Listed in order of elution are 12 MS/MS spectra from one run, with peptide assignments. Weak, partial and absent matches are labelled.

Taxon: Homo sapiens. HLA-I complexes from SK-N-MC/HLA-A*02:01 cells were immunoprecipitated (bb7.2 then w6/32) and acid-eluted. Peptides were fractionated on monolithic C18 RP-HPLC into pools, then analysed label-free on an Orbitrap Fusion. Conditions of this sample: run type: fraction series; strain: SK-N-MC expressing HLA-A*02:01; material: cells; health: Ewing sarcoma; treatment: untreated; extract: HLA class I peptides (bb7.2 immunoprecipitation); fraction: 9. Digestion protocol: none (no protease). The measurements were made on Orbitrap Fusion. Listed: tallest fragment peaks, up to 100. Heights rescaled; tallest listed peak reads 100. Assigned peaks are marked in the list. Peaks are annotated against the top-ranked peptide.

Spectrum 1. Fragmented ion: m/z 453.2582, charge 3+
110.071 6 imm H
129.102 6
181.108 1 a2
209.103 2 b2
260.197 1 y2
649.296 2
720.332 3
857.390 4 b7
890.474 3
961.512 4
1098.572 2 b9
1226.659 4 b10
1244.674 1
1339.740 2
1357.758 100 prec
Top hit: HAVYRDDLKKL, 90%
Modifications: none
Molecular formula: C61H100N18O17
Theoretical neutral mass: 1356.7514 Da
Mass error: +1.0 ppm
Matched intensity: 86%
Bond coverage: 4 of 10

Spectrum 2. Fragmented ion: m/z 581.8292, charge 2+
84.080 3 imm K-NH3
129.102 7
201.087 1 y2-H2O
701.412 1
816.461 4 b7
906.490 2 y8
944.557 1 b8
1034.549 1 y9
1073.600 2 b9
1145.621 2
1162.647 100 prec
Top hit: KQLEFGLKEA, 90%
Modifications: none
Molecular formula: C53H87N13O16
Theoretical neutral mass: 1161.6394 Da
Mass error: +3.8 ppm
Matched intensity: 92%
Bond coverage: 5 of 9

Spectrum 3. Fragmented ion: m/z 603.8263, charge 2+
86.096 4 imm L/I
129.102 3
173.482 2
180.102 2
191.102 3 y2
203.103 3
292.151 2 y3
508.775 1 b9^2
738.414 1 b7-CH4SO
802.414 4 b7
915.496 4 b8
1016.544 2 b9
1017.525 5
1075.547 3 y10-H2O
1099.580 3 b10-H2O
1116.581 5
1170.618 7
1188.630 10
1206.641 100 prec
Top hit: LM(+15.99)KDLNAITTA, 90%
Modifications: oxidation on M2
Molecular formula: C51H91N13O18S
Theoretical neutral mass: 1205.6326 Da
Mass error: +4.5 ppm
Matched intensity: 78%
Bond coverage: 3 of 10

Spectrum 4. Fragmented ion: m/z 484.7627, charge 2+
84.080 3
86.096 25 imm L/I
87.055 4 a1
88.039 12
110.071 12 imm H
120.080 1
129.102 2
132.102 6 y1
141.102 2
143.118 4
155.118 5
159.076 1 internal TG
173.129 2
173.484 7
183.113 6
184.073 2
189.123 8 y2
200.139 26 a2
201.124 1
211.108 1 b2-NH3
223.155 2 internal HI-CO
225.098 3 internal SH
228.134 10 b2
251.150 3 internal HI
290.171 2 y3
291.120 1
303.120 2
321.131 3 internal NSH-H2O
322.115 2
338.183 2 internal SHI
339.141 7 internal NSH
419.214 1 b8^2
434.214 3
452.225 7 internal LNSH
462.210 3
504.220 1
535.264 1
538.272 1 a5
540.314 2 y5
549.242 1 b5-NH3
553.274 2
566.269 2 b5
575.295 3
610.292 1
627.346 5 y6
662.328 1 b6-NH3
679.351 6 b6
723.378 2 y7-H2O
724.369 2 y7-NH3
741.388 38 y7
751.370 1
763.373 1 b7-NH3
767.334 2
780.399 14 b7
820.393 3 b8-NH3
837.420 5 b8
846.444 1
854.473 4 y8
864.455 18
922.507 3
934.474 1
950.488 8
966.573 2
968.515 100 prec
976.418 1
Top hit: NLNSHITGL, 99%
Modifications: none
Molecular formula: C41H69N13O14
Theoretical neutral mass: 967.5087 Da
Mass error: +2.2 ppm
Matched intensity: 75%
Bond coverage: 8 of 8

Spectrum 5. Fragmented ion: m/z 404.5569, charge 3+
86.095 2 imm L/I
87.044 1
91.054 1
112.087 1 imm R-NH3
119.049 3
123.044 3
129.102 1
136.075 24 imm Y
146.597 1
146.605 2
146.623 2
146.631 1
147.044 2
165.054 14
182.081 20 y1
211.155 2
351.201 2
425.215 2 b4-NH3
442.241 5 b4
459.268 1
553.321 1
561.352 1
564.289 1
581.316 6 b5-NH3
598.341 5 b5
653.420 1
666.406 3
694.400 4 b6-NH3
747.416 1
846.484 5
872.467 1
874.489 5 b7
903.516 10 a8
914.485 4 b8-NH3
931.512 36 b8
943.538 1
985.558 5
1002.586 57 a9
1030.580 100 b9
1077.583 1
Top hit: RVADRLYGVY, 99%
Modifications: none
Molecular formula: C55H86N16O15
Theoretical neutral mass: 1210.6459 Da
Mass error: +2.5 ppm
Matched intensity: 82%
Bond coverage: 5 of 9

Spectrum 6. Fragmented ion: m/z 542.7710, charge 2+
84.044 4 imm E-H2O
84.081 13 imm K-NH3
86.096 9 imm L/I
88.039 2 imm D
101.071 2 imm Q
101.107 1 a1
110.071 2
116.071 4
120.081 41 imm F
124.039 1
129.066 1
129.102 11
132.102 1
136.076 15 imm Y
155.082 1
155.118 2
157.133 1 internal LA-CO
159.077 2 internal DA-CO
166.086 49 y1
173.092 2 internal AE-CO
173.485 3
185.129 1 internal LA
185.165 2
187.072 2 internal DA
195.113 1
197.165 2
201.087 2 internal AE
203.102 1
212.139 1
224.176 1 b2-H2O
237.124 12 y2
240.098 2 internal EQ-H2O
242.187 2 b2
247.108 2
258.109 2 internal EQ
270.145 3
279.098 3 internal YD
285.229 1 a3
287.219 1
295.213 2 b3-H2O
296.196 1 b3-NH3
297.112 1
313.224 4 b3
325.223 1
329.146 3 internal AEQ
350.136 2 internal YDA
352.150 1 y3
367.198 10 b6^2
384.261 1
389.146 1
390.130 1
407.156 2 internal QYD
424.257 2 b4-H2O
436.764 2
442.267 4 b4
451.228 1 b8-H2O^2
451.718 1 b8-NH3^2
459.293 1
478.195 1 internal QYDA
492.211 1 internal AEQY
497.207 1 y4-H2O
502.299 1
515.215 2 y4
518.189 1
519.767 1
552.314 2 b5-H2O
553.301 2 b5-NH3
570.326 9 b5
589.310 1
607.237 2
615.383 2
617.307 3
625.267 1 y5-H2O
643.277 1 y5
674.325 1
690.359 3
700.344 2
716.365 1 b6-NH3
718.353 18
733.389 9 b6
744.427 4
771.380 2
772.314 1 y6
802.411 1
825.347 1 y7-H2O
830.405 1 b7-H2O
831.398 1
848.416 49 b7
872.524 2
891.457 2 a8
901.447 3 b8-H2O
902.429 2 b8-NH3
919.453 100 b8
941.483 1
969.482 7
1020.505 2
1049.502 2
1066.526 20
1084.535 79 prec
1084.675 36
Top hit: KLAEQYDAF, 99%
Modifications: none
Molecular formula: C50H73N11O16
Theoretical neutral mass: 1083.5237 Da
Mass error: +3.5 ppm
Matched intensity: 74%
Bond coverage: 7 of 8

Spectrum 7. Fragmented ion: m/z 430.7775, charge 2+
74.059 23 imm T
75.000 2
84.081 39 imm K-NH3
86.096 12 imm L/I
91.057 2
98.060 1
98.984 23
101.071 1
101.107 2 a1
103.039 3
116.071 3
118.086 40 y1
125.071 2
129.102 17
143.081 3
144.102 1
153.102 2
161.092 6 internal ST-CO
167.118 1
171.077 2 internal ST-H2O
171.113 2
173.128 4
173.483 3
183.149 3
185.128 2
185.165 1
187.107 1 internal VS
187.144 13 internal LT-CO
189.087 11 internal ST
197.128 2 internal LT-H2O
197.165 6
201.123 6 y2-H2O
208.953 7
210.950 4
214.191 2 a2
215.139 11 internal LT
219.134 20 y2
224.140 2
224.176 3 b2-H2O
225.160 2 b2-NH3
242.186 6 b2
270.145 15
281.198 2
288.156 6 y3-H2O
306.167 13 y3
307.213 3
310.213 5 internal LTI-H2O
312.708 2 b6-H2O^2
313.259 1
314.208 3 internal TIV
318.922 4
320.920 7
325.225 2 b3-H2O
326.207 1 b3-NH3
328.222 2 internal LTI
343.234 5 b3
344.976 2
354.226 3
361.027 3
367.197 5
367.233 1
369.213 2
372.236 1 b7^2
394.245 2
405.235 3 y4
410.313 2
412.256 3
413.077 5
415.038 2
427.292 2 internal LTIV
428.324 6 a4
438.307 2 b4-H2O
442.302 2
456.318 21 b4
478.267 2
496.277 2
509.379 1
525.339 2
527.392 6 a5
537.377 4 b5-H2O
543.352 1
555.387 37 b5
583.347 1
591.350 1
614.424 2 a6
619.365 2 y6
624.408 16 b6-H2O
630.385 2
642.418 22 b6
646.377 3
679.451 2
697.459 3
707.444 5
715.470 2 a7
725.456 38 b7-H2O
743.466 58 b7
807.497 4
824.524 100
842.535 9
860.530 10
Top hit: KLTIVSTV, 99%
Modifications: none
Molecular formula: C39H73N9O12
Theoretical neutral mass: 859.5379 Da
Mass error: +3.0 ppm
Matched intensity: 60%
Bond coverage: 6 of 7

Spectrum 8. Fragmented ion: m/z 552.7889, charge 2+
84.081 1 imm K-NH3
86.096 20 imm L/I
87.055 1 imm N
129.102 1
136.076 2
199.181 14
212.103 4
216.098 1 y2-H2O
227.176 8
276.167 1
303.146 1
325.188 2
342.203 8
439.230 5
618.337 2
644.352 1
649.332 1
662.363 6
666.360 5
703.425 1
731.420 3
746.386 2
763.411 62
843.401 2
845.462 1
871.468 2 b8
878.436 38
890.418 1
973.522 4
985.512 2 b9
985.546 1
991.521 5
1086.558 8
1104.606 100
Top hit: KLWTGGLDNT, 60%; or anything else, 40%
Likely interfering peptide: RLYQGINQL [z=2] - 618.337 b5; 731.420 b6; 845.462 b7; 973.522 b8

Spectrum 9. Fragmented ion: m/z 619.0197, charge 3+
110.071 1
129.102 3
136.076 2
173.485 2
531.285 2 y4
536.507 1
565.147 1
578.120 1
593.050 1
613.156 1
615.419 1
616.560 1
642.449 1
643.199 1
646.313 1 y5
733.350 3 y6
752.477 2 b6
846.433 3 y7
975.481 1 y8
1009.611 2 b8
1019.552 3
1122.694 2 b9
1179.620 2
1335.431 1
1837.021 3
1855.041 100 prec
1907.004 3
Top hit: (+42.01)-ALKRIQKELSDLQRD, 90%
Modifications: acetylation on the N-terminus
Molecular formula: C79H139N25O26
Theoretical neutral mass: 1854.0323 Da
Mass error: +2.7 ppm
Matched intensity: 80%
Bond coverage: 6 of 14

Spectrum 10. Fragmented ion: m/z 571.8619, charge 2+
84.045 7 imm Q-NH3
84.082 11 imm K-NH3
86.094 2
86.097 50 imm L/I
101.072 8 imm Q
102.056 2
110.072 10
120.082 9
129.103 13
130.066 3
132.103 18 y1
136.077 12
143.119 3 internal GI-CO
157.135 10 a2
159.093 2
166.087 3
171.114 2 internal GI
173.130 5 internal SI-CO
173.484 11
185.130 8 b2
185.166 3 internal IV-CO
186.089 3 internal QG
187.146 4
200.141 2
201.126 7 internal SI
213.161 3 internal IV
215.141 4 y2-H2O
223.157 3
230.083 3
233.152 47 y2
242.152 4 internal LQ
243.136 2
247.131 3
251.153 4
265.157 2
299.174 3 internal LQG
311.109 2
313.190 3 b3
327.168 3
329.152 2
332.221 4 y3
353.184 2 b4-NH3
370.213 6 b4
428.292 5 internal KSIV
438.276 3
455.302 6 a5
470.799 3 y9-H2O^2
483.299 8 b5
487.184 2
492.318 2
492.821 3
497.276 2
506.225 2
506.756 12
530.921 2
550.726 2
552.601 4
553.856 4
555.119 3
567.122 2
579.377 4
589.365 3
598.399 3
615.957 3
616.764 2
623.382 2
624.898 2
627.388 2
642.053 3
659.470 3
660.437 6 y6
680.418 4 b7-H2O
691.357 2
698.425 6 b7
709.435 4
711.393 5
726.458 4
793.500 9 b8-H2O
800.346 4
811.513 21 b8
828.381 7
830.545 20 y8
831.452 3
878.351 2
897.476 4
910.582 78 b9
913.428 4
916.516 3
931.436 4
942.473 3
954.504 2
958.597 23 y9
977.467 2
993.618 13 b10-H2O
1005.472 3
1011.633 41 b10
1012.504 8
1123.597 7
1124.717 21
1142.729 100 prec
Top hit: ALQGIKSIVTL, 99%
Modifications: none
Molecular formula: C52H95N13O15
Theoretical neutral mass: 1141.7071 Da
Mass error: +1.9 ppm
Matched intensity: 68%
Bond coverage: 8 of 10

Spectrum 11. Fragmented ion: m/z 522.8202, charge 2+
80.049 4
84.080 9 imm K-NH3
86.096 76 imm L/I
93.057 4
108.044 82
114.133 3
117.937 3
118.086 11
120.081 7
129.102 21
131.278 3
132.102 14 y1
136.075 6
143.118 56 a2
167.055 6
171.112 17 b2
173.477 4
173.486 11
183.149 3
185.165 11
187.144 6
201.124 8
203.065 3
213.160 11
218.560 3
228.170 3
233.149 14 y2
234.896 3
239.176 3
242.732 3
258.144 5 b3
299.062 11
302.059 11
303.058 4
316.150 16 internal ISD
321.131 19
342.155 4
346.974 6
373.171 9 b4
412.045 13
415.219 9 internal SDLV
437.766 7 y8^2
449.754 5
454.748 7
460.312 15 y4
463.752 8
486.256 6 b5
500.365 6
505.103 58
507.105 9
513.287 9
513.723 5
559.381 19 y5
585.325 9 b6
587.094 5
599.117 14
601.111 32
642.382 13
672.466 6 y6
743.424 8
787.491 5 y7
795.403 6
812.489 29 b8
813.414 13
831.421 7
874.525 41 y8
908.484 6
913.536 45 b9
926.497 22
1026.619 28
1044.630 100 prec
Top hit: GISDLVKVTL, 99%
Modifications: none
Molecular formula: C47H85N11O15
Theoretical neutral mass: 1043.6227 Da
Mass error: +3.0 ppm
Matched intensity: 48%
Bond coverage: 7 of 9

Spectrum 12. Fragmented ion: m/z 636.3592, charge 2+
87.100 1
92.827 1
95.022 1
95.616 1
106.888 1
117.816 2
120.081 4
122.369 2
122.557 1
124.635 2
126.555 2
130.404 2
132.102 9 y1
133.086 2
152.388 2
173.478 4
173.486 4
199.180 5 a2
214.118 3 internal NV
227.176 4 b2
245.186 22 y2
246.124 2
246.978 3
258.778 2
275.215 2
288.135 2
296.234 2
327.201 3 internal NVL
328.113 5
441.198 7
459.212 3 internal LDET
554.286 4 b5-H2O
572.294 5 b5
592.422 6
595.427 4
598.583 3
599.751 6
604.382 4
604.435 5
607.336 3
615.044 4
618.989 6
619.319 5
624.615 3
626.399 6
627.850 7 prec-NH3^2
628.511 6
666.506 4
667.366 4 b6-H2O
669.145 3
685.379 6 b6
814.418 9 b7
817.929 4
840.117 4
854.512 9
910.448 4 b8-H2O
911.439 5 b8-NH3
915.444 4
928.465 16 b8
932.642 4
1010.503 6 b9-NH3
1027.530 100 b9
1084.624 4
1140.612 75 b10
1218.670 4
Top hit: ILDETLENVLL, 99%
Modifications: none
Molecular formula: C57H98N12O20
Theoretical neutral mass: 1270.7020 Da
Mass error: +1.4 ppm
Matched intensity: 64%
Bond coverage: 7 of 10